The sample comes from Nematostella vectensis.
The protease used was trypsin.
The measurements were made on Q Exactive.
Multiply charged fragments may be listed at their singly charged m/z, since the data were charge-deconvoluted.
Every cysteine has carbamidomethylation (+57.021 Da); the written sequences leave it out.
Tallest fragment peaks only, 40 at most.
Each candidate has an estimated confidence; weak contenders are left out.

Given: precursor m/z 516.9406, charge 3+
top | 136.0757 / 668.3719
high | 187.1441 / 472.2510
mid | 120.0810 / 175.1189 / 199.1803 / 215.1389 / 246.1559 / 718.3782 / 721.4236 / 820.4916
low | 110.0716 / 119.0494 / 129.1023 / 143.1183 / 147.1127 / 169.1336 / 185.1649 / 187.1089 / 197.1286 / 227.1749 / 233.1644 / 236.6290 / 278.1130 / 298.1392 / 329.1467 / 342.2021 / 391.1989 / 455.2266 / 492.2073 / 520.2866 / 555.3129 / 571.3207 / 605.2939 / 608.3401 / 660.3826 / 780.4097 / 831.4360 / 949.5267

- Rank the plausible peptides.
  IIDVNYYPVPEAR, confident, 99%

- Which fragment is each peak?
  175.1189 y1, 246.1559 y2, 472.2510 y4, 236.6290 y4^2, 571.3207 y5, 668.3719 y6, 831.4360 y7, 227.1749 b2, 342.2021 b3, 555.3129 b5, 718.3782 b6, 455.2266 y4-NH3, 199.1803 a2, 169.1336 internal PV-CO, 197.1286 internal PV, 278.1130 internal NY, 298.1392 internal PEA, 329.1467 internal DVN, 492.2073 internal DVNY, 136.0757 Y immonium

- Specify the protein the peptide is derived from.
  Ribonucleoside-diphosphate reductase (NEMVEDRAFT_v1g158066, A7RFW8), residues 493 to 505.

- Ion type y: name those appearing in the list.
  y1, y2, y4, y5, y6 and y7.

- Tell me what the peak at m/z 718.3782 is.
  The ion at m/z 718.3782 is b6, corresponding to the first 6 residues (IIDVNY), charge 1+.

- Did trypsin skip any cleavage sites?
  No, none.